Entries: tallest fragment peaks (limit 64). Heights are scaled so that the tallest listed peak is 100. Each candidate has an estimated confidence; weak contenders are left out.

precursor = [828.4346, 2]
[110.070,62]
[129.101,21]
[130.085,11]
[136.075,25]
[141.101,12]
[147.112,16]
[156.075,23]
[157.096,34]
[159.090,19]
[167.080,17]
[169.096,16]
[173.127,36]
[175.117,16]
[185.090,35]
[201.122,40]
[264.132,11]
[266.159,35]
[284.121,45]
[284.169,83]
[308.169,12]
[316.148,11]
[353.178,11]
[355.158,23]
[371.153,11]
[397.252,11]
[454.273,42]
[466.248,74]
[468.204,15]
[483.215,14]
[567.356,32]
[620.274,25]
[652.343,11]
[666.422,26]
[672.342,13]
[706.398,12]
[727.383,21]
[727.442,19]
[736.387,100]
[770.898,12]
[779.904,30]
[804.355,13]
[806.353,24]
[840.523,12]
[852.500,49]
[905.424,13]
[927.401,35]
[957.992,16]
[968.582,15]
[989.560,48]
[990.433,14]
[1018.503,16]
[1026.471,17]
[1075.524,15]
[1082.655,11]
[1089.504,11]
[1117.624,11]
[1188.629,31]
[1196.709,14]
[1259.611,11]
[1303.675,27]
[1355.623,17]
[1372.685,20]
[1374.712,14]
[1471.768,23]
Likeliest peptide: PSPADAQHWVLGLHK
Certainty: 0.99
Modified residues: none | Molecular formula: C76H114N22O20 | Mass error: -2.0 ppm | Intensity explained: 68% | Bonds covered: 14 of 14 | Protein match: 1-phosphatidylinositol 4,5-bisphosphate phosphodiesterase delta-1 (PLCD1, P51178) | Protein's organism: Homo sapiens | Measured neutral mass: 1654.855 Da
Peak labels:
147.112: y1
284.169: y2
397.252: y3
454.273: y4
567.356: y5
666.422: y6
852.500: y7
989.560: y8
1117.624: y9
1303.675: y11
652.343: y11++
1374.712: y12
1471.768: y13
736.387: y13++
779.904: y14++
185.090: b2
353.178: b4
468.204: b5
804.355: b8
990.433: b9
1089.504: b10
1259.611: b12
1372.685: b13
129.101: y1-H2O
130.085: y1-NH3
266.159: y2-H2O
727.383: y13-H2O++
770.898: y14-H2O++
167.080: b2-H2O
264.132: b3-H2O
157.096: a2
141.101: internal PA-CO
169.096: internal PA
284.121: internal PAD
308.169: internal GLH
355.158: internal PADA
371.153: internal SPAD
483.215: internal PADAQ
620.274: internal PADAQH
110.070: immonium H
159.090: immonium W

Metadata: Sample source (organism): Homo sapiens. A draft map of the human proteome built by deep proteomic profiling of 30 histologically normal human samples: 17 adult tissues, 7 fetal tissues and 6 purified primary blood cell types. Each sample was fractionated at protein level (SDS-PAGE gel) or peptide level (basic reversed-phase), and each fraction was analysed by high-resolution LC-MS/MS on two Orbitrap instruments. The technique used to fragment the peptides was HCD.